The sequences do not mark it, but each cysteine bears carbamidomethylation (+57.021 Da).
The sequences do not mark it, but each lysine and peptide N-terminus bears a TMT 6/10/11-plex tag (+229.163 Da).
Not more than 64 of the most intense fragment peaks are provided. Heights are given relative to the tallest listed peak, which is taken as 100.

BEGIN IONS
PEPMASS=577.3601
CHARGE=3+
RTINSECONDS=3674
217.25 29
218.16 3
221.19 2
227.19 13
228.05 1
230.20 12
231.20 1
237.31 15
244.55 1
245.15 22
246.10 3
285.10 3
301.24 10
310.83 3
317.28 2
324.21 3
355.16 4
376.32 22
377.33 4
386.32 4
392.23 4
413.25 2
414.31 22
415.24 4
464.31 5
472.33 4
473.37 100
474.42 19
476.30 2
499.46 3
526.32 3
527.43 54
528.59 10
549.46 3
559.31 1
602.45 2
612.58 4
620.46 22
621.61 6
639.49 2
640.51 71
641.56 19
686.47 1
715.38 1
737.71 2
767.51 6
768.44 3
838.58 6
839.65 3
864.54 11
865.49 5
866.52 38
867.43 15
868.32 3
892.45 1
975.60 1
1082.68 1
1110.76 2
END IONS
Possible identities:
1. AILLPEPFFPK, 99%
PTMs: only the fixed ones; Molecular formula: C81[13C]8H138N14[15N]2O18; Monoisotopic mass: 1729.0584 Da; Bonds covered: 9 of 10; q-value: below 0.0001; Protein match: Butyrophilin-like protein 1 (Btnl1, Q7TST0); Residues: 235-245; Species: Mus musculus; Stretches of unproven order: P5-E6
Fragment assignments:
y1 376.32
y2 473.37
y2++ 237.31
y3 620.46
y3++ 310.83
y4 767.51
y5 864.54
b1 301.24
b2 414.31
b3 527.43
b4 640.51
b6 866.52
b8 1110.76
a2 386.32
a3 499.46
y1 isotope 377.33
b2 isotope 415.24
y2 isotope 474.42
b3 isotope 528.59
y3 isotope 621.61
b4 isotope 641.56
y4 isotope 768.44
y5 isotope 865.49
b6 isotope 867.43

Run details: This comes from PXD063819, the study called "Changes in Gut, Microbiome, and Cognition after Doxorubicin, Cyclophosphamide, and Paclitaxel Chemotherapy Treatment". Sample origin: Mus musculus. Proteins were proteolysed with trypsin. The spectra were recorded on Orbitrap Eclipse. Fragments were measured at unit resolution, so match them within 0.5 m/z.